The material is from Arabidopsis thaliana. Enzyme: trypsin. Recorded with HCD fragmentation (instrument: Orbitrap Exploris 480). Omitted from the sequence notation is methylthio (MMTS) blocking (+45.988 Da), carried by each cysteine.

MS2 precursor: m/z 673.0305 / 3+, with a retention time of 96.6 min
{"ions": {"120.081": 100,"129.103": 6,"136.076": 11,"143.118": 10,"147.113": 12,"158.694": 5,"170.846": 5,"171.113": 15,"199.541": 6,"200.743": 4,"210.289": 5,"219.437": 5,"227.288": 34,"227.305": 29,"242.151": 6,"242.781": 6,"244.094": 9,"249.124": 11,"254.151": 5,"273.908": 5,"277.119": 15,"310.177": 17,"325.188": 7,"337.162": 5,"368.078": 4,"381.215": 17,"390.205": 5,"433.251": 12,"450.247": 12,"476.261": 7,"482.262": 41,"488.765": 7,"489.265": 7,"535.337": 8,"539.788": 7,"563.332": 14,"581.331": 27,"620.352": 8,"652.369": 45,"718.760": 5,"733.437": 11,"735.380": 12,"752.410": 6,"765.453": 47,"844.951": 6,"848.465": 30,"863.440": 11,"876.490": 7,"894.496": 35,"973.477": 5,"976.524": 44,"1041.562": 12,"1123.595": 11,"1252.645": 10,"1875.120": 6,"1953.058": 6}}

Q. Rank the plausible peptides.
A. LGAAHLGLN[+0.9840]QFELAVTAYK
ID confidence: confident

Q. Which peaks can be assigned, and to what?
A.
imm(F)	120.081
y7	765.453
y6	652.369
b10	976.524
y4	482.262
y8	894.496
b9	848.465
y5	581.331
y2	310.177
y3	381.215
b2	171.113
int FE	277.119
b6	563.332
y1	147.113
y9	1041.562
b5	450.247
b8	733.437
b11	1123.595
imm(Y)	136.076
int FE-CO	249.124
a2	143.118
b12	1252.645
int N[+0.9840]Q	244.094
b7	620.352
a6	535.337
y8-H2O	876.490
b10++ isotope	489.265
b10++	488.765
b3	242.151
y1-H2O	129.103
int GAAH	337.162
int FEL	390.205